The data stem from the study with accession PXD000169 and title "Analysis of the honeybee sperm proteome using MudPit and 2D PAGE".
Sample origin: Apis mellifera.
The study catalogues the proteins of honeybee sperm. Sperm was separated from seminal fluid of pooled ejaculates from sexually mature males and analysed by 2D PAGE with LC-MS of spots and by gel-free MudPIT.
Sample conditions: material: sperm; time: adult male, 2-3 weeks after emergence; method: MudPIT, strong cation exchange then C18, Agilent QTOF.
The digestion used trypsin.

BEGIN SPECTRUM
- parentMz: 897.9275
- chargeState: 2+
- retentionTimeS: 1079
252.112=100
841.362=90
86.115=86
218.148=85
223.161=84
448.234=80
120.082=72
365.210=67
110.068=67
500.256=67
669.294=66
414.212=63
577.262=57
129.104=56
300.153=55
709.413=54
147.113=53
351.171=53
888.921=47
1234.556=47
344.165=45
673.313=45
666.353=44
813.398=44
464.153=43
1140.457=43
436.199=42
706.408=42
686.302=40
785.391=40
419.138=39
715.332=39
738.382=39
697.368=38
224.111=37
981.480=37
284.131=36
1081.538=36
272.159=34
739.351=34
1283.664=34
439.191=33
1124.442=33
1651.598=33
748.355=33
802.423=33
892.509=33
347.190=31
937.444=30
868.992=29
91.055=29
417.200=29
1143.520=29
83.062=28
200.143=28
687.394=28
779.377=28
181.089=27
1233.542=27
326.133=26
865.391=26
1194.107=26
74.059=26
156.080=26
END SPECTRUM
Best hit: ADIYN[Deamidated]HVTGDFLTEAK - 0.40; else ADIYNHVTGDFLTEAK at M+1 - 0.05
Ion assignments, taking the likeliest candidate: 147.113 -> y1 +K, 218.148 -> y2 +A, 347.190 -> y3 +E, 448.234 -> y4 +T, 981.480 -> y9, 748.355 -> y13 2+, 300.153 -> b3 +ADI, 1234.556 -> b11, 129.104 -> y1-H2O, 739.351 -> y13-H2O 2+, 272.159 -> a3, 888.921 -> parent-H2O 2+, 74.059 -> immonium T, 110.068 -> immonium H, 120.082 -> immonium F